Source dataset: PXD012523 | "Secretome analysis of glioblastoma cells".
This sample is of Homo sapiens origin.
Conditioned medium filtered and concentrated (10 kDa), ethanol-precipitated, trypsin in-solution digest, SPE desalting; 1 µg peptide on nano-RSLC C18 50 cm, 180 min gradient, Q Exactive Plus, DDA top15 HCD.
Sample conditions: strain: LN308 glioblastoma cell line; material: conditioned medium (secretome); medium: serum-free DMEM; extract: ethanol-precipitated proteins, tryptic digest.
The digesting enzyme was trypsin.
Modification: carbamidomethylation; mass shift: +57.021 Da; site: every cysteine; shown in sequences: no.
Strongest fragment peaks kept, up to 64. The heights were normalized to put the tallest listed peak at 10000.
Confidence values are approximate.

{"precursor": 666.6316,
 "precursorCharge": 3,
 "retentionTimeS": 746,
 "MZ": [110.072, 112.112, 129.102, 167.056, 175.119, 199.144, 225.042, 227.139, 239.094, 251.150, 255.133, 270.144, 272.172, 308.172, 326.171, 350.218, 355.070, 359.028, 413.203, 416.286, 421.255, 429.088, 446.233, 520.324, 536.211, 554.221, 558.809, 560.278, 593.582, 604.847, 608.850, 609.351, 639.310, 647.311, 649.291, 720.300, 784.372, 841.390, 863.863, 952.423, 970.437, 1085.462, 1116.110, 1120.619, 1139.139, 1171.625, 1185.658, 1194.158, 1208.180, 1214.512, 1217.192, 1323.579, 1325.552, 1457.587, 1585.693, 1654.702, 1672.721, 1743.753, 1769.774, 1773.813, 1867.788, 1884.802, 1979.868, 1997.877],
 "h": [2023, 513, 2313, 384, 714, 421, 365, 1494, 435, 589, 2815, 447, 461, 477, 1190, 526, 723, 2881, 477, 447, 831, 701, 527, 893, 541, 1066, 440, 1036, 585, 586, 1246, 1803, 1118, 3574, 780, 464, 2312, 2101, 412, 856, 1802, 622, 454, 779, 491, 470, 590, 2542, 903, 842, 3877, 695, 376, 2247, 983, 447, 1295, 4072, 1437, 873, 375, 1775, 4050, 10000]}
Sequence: [Delta:H(2)C(2)]-IDASKNEEDEGHSNSSPR
ID confidence: 90%
Also possible: -
Calculated monoisotopic mass: 1996.8722 Da; Mass error: +0.4 ppm; Source protein: Heterogeneous nuclear ribonucleoprotein D0 (HNRNPD, Q14103); Neutral mass: 1996.873 Da; Residues the ladder does not order: I1-D2, N6-E8
Marked peaks: 1997.877 is precursor, 1743.753 is y16, 647.311 is y6, 255.133 is b2, 1457.587 is y13, 841.390 is y8, 110.072 is Imm-H, 970.437 is y9, 227.139 is a2, 1672.721 is y15, 326.171 is b3, 560.278 is y5, 1585.693 is y14, 952.423 is y9-H2O, 1214.512 is b11, 175.119 is y1, 1085.462 is y10, 446.233 is y4, 112.112 is a1, 413.203 is b4, 720.300 is y13-H2O²⁺, 272.172 is y2, 1654.702 is y15-H2O, 863.863 is b16²⁺